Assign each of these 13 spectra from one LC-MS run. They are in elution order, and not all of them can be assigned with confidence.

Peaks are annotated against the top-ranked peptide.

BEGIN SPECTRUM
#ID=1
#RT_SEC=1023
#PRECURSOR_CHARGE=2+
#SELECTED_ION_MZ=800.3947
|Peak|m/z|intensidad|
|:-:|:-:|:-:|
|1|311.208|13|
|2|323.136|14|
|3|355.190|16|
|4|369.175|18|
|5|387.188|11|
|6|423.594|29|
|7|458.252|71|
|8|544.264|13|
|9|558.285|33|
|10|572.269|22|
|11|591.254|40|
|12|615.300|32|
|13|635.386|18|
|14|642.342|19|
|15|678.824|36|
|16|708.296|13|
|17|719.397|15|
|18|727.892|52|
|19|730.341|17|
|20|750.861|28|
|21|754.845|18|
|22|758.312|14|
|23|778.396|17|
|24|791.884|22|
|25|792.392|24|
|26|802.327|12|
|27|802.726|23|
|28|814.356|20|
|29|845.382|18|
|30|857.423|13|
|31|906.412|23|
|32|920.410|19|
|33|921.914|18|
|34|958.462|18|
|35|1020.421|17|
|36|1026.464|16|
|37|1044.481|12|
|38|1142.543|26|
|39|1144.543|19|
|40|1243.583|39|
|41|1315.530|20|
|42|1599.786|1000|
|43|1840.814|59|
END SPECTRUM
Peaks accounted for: 458.25: b4, 544.26: y5, 615.30: y6, 642.34: b6, 678.82: b13++, 730.34: y7, 750.86: y14++, 791.88: prec-NH3++, 792.39: prec-NH3++ isotope, 958.46: y9, 1142.54: y11, 1243.58: y12, 1599.79: prec
Sequence: VKETPSLDDAGN[Deamidated]QPK
Confidence: possible
Also possible: VKETPSLDDAGNQ[Deamidated]PK (unlikely)
The site of the modification is ambiguous.

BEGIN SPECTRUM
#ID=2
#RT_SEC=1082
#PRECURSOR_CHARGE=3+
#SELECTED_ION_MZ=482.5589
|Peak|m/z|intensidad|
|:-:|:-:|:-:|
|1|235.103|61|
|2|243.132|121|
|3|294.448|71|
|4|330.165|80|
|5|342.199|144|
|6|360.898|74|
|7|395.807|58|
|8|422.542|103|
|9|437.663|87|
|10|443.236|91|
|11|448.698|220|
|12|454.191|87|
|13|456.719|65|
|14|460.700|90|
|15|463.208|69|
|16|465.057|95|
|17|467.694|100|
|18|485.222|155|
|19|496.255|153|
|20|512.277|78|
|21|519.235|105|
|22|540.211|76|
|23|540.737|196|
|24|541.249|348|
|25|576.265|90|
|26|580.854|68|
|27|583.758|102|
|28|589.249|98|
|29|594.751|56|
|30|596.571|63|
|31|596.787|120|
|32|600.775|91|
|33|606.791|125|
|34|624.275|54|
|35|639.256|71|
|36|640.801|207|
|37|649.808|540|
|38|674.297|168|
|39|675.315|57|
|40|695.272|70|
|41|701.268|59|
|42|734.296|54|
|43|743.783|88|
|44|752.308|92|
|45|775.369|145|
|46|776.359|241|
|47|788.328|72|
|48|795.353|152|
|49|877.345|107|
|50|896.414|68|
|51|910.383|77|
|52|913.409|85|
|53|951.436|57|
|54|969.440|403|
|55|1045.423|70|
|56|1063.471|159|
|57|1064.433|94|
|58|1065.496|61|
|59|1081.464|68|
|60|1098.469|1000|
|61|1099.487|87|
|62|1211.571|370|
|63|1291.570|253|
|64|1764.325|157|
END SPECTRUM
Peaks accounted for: 330.17: internal SIE, 456.72: y9++, 485.22: y10++, 540.74: y11-H2O++, 640.80: y13-H2O++, 649.81: y13++, 674.30: y7-H2O, 775.37: y8, 951.44: y10-H2O, 969.44: y10, 1081.46: y11-NH3, 1098.47: y11, 1211.57: y12
Sequence: FSIEGHT[Dehydrated]DNTGSAK
Confidence: unlikely
Also possible: FSIEGHTDNT[Dehydrated]GSAK (unlikely); FSIEGHTDNTGS[Dehydrated]AK (unlikely); FSIEGHTD[Dehydrated]NTGSAK (unlikely)
The site of the modification is ambiguous.

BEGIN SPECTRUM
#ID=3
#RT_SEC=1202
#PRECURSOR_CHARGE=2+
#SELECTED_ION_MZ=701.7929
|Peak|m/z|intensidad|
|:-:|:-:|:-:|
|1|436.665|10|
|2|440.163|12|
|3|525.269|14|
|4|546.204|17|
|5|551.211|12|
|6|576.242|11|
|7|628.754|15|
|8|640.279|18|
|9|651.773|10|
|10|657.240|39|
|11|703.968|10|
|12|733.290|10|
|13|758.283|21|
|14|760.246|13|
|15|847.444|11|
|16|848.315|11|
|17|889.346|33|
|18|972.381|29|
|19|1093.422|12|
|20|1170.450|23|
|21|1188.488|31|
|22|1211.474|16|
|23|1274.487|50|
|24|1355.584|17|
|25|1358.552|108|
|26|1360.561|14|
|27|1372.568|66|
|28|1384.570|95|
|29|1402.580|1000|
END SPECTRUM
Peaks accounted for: 525.27: y5, 551.21: y10++, 1093.42: b11, 1170.45: y11-H2O, 1402.58: prec
Sequence: TLSPDPNDASGYK, carrying a calcium ion in place of two protons (+37.947 Da) at an undetermined site
Confidence: possible

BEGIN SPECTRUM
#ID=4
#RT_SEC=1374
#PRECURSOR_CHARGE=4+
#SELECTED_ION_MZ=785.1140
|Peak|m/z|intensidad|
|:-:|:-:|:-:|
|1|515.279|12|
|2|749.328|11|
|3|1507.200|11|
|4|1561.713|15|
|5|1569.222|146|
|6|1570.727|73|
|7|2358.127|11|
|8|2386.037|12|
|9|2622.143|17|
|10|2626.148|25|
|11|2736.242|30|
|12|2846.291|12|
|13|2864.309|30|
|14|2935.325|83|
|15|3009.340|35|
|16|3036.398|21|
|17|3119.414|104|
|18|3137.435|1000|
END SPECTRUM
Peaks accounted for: 515.28: b5, 1569.22: prec++, 2736.24: y25, 2846.29: y26-H2O, 2864.31: y26, 2935.33: y27, 3036.40: y28, 3137.44: prec
Sequence: TTAQIHTNYRDGLDVNSNNAATNPNGVNK and a calcium ion in place of two protons (+37.947 Da), position not fixed by the fragments
Confidence: possible

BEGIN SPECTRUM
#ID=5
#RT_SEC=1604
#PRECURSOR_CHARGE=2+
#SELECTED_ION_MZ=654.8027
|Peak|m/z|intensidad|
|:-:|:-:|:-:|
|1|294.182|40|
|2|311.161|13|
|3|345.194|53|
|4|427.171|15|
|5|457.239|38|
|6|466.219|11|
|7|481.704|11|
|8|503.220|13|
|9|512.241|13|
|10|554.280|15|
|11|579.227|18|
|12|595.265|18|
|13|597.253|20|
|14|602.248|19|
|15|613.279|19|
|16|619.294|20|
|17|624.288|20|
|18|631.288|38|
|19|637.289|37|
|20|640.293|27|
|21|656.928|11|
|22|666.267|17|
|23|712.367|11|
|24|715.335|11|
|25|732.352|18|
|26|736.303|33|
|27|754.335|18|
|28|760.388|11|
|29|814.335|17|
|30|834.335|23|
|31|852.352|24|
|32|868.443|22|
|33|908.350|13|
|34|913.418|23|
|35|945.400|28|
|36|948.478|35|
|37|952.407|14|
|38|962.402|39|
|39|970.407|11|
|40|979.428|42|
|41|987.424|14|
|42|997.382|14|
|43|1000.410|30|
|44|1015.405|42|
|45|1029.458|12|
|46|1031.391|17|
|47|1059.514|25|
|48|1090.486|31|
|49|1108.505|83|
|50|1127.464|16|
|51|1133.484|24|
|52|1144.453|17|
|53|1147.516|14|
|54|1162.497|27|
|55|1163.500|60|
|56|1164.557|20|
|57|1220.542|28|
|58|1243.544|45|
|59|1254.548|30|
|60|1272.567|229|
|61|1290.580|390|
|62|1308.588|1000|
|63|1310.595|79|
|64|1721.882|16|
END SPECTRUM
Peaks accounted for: 294.18: y2, 457.24: y3, 481.70: y7-H2O++, 579.23: b5, 666.27: b6, 834.34: b7-H2O, 852.35: b7, 962.40: y7-H2O, 997.38: b8-H2O, 1015.41: b8, 1090.49: y8-H2O, 1108.51: y8, 1144.45: b9-H2O, 1162.50: b9, 1220.54: y9-NH3, 1308.59: prec
Sequence: AEKPESWYFK and an aluminium ion in place of three protons (+23.958 Da), position not fixed by the fragments
Confidence: possible

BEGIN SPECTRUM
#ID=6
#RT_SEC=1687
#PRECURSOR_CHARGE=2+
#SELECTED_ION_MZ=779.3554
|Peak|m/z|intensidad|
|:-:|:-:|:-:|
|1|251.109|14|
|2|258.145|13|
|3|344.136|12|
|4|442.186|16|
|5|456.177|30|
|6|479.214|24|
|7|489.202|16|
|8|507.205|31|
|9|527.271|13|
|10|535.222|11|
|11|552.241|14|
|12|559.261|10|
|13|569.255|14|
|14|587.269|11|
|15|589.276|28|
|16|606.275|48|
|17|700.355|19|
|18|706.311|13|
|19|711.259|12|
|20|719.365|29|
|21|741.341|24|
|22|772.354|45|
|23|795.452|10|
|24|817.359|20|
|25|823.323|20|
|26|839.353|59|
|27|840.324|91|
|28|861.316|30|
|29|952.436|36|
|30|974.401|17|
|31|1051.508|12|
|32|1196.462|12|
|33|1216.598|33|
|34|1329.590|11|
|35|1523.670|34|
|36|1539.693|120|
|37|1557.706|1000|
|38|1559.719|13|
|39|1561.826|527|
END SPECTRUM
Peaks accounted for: 442.19: y4, 479.21: a4, 489.20: b4-H2O, 507.21: b4, 606.28: b5, 706.31: y13-NH3++, 719.37: b6, 839.35: y8, 952.44: y9, 1051.51: y10, 1329.59: y12, 1557.71: prec
Sequence: EVDYVIPANDDASK plus a sodium ion in place of a proton (+21.982 Da), site not determined
Confidence: possible

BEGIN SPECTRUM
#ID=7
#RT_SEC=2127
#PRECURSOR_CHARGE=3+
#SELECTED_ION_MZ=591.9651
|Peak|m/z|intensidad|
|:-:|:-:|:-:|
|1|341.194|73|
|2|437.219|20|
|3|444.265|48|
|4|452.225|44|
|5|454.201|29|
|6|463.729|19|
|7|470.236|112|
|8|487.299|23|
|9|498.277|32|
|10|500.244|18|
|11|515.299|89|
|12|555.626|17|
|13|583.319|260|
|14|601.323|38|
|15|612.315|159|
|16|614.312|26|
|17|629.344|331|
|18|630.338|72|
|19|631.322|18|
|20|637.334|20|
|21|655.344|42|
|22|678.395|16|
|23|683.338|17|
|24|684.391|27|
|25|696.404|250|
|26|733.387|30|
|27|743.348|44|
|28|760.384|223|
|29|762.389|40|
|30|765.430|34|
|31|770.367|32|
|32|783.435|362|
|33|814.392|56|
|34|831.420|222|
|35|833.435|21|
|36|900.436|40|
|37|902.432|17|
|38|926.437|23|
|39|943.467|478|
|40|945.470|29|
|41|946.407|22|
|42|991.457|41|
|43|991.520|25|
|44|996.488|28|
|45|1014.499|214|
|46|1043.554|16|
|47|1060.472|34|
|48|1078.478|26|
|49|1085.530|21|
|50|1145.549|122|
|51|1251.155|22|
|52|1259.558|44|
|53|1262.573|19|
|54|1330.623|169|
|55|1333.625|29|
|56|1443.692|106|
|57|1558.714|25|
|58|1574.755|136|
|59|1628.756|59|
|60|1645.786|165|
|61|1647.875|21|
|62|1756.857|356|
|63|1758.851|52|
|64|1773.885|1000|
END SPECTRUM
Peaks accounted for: 341.19: y2, 444.27: b4, 452.23: y3-H2O, 463.73: y7-NH3++, 470.24: y3, 498.28: b5-NH3, 515.30: b5, 583.32: y4, 612.32: b6-NH3, 629.34: b6, 678.40: y5-H2O, 696.40: y5, 760.38: b7, 765.43: y6-H2O, 783.44: y6, 814.39: b14++, 831.42: b8, 926.44: y7-NH3, 943.47: y7, 991.46: b9, 996.49: y8-H2O, 1014.50: y8, 1060.47: b10-H2O, 1078.48: b10, 1145.55: y9, 1330.62: y11, 1443.69: y12, 1574.76: y13, 1628.76: y14-NH3, 1645.79: y14, 1773.89: prec
Sequence: KAMLANMAC[Carbamidomethyl]SLIEH[Carbamidomethyl]K
Confidence: likely
Also possible: KAMLANMAC[Carbamidomethyl]SLIEHK[Carbamidomethyl] (unlikely)
The site of the modification is ambiguous.

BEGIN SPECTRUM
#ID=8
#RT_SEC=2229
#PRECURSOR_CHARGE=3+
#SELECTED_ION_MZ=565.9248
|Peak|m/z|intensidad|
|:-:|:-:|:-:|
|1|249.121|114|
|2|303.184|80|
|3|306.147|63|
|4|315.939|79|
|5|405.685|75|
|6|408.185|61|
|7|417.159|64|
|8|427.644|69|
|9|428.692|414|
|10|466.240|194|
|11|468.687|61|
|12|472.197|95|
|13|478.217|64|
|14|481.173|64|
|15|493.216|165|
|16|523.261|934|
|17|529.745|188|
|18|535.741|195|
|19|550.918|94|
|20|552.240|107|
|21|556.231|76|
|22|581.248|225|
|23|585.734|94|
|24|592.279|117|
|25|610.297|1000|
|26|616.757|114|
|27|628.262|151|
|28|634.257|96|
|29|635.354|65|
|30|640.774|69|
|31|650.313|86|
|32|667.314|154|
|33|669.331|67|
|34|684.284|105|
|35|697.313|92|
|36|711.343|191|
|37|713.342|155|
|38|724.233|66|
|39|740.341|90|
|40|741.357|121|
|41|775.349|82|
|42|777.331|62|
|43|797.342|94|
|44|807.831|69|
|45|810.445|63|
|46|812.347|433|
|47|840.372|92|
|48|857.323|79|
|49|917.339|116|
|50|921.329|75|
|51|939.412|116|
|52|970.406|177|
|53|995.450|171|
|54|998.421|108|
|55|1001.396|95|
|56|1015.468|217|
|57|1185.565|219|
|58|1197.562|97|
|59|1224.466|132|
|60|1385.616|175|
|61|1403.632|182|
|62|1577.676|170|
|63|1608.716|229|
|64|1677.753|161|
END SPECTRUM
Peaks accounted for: -
Sequence: none found

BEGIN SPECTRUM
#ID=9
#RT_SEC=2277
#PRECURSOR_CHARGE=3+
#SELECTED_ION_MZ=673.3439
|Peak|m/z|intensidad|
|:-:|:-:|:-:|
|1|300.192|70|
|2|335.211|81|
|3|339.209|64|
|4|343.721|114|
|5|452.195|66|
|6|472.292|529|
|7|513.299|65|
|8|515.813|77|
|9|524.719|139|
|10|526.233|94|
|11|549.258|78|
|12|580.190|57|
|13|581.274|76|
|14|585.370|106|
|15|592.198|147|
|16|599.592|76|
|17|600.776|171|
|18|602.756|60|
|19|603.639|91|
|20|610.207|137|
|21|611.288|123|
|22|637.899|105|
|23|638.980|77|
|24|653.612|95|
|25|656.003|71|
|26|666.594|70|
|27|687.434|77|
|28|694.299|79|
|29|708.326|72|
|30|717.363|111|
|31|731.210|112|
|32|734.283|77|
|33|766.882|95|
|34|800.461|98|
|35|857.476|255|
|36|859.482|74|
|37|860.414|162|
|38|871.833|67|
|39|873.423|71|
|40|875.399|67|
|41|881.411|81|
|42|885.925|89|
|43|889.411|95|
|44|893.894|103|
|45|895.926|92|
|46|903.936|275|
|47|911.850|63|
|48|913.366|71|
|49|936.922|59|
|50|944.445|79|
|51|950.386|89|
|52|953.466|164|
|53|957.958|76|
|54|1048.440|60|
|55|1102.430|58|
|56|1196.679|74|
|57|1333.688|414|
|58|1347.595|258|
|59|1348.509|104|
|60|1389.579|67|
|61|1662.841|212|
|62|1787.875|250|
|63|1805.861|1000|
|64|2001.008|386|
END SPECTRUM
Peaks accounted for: 300.19: b3, 339.21: b4-H2O, 472.29: y4, 585.37: y5, 694.30: b7, 800.46: y7, 857.48: y8, 944.45: y18-NH3++, 1048.44: b10, 1196.68: y11, 1787.88: y17-H2O, 1805.86: y17
Sequence: LVSGPESQPEIGNTLPLSR and an aluminium ion in place of three protons (+23.958 Da), position not fixed by the fragments
Confidence: probable

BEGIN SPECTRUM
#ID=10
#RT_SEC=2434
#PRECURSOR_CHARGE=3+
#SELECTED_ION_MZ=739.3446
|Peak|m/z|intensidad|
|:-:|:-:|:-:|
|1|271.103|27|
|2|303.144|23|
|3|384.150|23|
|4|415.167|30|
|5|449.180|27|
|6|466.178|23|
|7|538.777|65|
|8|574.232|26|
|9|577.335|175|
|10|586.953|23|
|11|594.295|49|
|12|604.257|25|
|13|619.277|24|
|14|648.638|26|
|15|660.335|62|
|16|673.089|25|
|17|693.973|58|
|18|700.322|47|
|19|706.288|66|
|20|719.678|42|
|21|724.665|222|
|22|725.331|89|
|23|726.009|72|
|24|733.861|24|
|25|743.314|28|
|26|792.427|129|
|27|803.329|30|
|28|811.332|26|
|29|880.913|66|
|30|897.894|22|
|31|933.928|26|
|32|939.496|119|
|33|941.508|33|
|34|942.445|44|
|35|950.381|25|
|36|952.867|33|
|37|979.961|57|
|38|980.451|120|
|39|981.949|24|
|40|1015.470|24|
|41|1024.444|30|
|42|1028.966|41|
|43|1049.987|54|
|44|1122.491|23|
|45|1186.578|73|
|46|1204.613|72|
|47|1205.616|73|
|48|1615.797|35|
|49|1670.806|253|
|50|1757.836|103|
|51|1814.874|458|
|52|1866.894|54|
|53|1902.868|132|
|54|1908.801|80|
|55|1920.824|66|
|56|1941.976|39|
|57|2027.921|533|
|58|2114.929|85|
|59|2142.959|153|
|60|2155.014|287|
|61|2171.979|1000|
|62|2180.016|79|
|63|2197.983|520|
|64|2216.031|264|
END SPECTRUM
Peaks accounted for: 384.15: b5-H2O, 538.78: y9++, 577.34: y5, 594.30: y10-NH3++, 733.86: y12++, 792.43: y7, 811.33: b16-H2O++, 939.50: y8, 942.45: y17-H2O++, 979.96: y18++, 1204.61: y10, 1205.62: y10 isotope, 1670.81: y14, 1757.84: y15, 1814.87: y16, 2027.92: y19-H2O
Sequence: T[Dehydrated]SSGSGSGFFDQHFSQPFSVK
Confidence: unlikely
Also possible: TSS[Dehydrated]GSGSGFFDQHFSQPFSVK (unlikely); TSSGS[Dehydrated]GSGFFDQHFSQPFSVK (unlikely); TS[Dehydrated]SGSGSGFFDQHFSQPFSVK (unlikely)
The site of the modification is ambiguous.

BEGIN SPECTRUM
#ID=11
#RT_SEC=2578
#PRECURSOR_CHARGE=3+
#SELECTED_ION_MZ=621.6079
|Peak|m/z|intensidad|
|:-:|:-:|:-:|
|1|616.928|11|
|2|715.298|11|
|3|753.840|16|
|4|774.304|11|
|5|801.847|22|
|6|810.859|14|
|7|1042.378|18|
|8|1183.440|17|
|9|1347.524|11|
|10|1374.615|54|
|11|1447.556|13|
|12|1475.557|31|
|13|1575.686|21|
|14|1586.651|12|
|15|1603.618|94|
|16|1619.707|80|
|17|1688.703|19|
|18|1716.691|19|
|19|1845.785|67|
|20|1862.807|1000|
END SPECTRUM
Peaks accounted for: 801.85: y15-NH3++, 1183.44: b11, 1374.62: y13, 1447.56: a13, 1475.56: b13, 1603.62: b15, 1619.71: y15, 1688.70: a16, 1716.69: b16, 1862.81: prec
Sequence: GWNMGGTAQELYEAGIK with a calcium ion in place of two protons (+37.947 Da) (unlocalised)
Confidence: possible

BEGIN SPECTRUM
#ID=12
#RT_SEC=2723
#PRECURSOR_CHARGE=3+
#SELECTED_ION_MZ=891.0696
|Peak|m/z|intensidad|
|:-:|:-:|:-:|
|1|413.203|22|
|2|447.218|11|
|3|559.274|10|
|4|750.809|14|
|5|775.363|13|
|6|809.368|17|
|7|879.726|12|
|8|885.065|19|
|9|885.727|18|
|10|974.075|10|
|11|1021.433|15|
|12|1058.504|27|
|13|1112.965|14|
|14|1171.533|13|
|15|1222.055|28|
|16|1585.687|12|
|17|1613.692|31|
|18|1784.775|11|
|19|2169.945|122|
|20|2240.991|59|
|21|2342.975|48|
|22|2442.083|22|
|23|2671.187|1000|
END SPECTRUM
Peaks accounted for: 413.20: b4-H2O, 447.22: y4, 559.27: b6, 775.36: y7, 885.07: prec-H2O+++, 1021.43: y19++, 1058.50: y10, 1171.53: y23++, 1222.06: y24++, 1585.69: a16, 1613.69: b16, 2169.95: y21, 2240.99: y22, 2671.19: prec
Sequence: DLTTAGASASDIMNNIPSVNVDQDGK + a potassium ion in place of a proton (+37.956 Da) (site open)
Confidence: possible

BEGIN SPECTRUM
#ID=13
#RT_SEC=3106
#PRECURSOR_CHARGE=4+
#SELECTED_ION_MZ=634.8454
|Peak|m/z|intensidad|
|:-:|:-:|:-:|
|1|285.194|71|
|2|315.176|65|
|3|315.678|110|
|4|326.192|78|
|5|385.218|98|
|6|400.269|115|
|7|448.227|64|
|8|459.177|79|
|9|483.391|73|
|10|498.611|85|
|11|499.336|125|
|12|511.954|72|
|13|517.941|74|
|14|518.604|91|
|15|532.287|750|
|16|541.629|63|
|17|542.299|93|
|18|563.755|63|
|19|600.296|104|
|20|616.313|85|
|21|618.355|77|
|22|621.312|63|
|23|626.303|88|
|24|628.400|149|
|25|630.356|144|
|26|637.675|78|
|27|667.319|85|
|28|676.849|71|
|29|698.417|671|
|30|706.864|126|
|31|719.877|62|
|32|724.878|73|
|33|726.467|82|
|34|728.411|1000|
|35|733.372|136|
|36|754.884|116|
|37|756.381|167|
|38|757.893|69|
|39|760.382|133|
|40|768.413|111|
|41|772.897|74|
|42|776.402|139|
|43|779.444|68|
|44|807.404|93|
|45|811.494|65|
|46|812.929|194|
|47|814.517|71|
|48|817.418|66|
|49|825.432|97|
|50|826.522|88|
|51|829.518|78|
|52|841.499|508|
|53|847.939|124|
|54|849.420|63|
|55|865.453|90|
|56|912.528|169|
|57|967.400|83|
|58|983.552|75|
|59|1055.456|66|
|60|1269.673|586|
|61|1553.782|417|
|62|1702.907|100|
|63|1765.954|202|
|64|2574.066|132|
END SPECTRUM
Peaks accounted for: 315.18: b5++, 385.22: b3, 400.27: y3, 499.34: y4, 518.60: y14+++, 532.29: b4, 719.88: y13-H2O++, 728.41: b6, 756.38: y21+++, 812.93: y15++, 841.50: b7, 847.94: b16++, 912.53: b8, 983.55: b9, 1553.78: y14
Sequence: RLDFPVLAAPAVTFGDITEVPKR with an aluminium ion in place of three protons (+23.958 Da); the site is not settled
Confidence: probable

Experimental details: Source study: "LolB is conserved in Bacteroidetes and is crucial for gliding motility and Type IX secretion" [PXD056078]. Sample source (organism): Flavobacterium johnsoniae. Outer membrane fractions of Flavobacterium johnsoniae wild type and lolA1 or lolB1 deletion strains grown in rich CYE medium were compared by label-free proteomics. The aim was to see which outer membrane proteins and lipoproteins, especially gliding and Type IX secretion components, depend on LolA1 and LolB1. Peptides were produced with trypsin as the protease. Which instrument? timsTOF Pro.